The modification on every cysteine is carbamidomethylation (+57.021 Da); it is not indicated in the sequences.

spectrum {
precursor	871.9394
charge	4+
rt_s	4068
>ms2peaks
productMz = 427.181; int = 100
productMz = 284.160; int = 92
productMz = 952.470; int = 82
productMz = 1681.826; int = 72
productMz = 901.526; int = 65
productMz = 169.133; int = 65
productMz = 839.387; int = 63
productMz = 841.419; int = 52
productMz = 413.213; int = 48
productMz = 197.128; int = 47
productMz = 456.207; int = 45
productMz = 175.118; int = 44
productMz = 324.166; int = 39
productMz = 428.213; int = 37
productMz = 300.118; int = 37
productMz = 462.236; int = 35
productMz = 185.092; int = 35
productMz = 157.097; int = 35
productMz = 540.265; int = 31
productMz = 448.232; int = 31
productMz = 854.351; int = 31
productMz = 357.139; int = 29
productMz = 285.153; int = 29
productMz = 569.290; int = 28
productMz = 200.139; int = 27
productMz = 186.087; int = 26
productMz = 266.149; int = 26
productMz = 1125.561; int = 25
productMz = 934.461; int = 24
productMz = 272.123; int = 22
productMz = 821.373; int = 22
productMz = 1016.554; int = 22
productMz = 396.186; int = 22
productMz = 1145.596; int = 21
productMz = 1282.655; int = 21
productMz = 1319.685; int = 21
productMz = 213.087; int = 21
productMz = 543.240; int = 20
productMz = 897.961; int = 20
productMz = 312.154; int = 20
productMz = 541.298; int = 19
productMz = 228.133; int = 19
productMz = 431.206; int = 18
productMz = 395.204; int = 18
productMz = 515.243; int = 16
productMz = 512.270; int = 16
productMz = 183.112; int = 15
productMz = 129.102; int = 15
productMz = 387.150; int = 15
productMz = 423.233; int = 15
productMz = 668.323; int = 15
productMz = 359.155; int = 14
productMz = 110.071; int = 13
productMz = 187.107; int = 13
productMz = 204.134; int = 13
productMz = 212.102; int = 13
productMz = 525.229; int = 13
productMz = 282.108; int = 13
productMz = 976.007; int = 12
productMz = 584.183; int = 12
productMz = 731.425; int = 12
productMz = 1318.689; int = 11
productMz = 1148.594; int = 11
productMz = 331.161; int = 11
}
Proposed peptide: QVGQPDVDLPVSPSDGVLPNSTHEDGILRPSMK
Conf.: 0.99
Elemental formula: C149H242N42O52S; Explained intensity: 65%; Bonds covered: 16 of 32; Neutral mass: 3483.728 Da; Order not fixed by the main ion series: Q1-V2, P5-D8, P10-V11, P13-D15, G16-V17, P19-T22, G26-I27, L28-R29, P30-K33
Ions assigned:
mz,ion
110.07,imm. H
129.10,y1-H2O
200.14,a2
228.13,b2
266.15,internal PVS-H2O
272.12,internal SPS
282.11,internal PSD-H2O
284.16,internal PVS
285.15,b3
300.12,internal PSD
312.15,internal PDV
357.14,internal PSDG
359.16,internal SDGV
387.15,internal SPSD
395.20,b4-H2O
396.19,b4-NH3
413.21,b4
427.18,internal PDVD
456.21,internal PSDGV
462.24,y4
540.27,internal PDVDL
569.29,internal PSDGVL
731.43,y6
821.37,b8-H2O
839.39,b8
841.42,y15^2
897.96,y16^2
901.53,y8
934.46,b9-H2O
952.47,b9
976.01,y18^2
1016.55,y9
1125.56,y21^2
1145.60,y10
1148.59,b11
1282.66,y11
1681.83,y15

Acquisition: In terms of species, the sample is from Homo sapiens. Peptides were fragmented with HCD.